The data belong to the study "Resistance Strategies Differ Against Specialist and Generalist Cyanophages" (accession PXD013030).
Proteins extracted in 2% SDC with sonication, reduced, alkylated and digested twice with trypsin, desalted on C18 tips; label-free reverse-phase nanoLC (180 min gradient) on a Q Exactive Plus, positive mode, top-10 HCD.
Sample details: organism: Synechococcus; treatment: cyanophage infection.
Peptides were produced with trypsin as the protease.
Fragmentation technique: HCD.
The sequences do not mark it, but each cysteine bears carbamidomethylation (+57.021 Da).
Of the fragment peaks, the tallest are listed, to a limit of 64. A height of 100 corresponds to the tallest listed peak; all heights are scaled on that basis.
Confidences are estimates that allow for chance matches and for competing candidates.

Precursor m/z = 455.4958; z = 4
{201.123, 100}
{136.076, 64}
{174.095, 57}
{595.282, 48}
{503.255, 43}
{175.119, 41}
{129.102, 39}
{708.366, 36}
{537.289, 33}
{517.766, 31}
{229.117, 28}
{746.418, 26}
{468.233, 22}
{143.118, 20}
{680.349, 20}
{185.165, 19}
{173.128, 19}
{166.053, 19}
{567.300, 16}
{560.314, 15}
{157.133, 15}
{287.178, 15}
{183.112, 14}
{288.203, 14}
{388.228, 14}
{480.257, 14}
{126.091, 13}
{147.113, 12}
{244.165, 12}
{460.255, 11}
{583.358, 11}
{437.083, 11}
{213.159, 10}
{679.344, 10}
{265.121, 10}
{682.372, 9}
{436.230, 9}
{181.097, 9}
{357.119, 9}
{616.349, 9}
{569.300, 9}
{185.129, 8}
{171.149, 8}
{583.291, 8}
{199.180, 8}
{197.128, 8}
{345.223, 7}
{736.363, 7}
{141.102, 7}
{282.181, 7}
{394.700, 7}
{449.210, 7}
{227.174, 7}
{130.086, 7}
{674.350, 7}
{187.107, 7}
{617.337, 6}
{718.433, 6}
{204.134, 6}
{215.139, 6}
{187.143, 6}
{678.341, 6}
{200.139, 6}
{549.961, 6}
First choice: VTVEASVVVFNHPQHR [secure, 99%]
Calculated mass: 1817.9537 Da; Error: +0.2 ppm; Bond coverage: 8 of 15; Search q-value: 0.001; Order not fixed by the main ion series: V1-T2, V3-V7, P13-H15
Labelled peaks:
m/z 173.128: a2
m/z 175.119: y1
m/z 183.112: b2-H2O
m/z 201.123: b2
m/z 282.181: b3-H2O
m/z 394.700: y6²⁺
m/z 460.255: internal VVFN
m/z 468.233: y7²⁺
m/z 517.766: y8²⁺
m/z 537.289: y4
m/z 567.300: y9²⁺
m/z 674.350: y5